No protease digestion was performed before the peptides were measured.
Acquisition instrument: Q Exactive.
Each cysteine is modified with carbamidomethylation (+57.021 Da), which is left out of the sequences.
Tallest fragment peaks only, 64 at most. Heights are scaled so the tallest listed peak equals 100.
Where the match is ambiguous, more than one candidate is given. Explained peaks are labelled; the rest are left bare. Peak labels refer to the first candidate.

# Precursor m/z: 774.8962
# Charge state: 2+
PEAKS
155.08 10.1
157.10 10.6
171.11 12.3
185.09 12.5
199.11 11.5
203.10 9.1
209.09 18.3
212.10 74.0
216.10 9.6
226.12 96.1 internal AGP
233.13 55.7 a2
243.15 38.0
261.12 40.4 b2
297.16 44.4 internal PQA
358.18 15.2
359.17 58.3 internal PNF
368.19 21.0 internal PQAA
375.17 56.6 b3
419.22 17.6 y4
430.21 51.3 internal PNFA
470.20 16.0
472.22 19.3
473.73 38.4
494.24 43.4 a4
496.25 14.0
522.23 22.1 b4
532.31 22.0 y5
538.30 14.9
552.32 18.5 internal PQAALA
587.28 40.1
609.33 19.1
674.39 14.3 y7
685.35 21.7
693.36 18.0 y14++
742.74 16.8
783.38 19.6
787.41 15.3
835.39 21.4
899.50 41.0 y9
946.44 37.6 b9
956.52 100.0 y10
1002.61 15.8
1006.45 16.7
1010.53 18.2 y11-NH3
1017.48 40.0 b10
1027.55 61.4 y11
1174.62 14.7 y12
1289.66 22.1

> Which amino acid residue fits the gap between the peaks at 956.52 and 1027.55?
A difference of 71.03 is observed; it matches alanine (A), residue mass 71.04.

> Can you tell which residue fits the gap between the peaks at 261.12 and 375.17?
The peaks are 114.05 apart, matching asparagine (N) with residue mass 114.04.

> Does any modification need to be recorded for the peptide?
No modification to report.

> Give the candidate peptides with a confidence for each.
YPNFAGPQAALANKS
Confidence: 0.99

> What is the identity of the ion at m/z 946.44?
Assignment for m/z 946.44: b9, i.e. the first 9 residues (YPNFAGPQA), charge 1+.

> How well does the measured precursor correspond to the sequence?
Since the calculated m/z is 774.8939, the error works out to +3.0 ppm.

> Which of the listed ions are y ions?
y4, y5, y7, y9, y10, y11, y12 and y14.